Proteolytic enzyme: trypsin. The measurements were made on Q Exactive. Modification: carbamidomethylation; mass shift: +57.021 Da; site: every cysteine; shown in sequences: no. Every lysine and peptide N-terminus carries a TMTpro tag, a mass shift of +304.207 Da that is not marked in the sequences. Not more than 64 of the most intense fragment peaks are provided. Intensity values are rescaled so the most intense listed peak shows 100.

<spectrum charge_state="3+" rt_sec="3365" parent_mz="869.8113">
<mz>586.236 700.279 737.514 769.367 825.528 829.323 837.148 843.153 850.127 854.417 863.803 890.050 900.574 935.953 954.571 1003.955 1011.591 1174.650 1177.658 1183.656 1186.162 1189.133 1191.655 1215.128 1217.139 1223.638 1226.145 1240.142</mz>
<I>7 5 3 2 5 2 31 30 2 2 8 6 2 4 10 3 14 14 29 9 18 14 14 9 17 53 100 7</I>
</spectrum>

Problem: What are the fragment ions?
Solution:
- y4, 586.236
- y5, 700.279
- b1, 737.514
- y9 2+, 769.367
- b6 2+, 825.528
- y6, 829.323
- precursor-H3PO4 3+, 837.148
- y11 2+, 854.417
- precursor-H2O 3+, 863.803
- b7 2+, 890.050
- b2, 900.574
- y12 2+, 935.953
- b8 2+, 954.571
- b9 2+, 1011.591

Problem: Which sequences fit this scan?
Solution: {"KYGLFKEENPY(+79.97)AR": "confident, 99%"}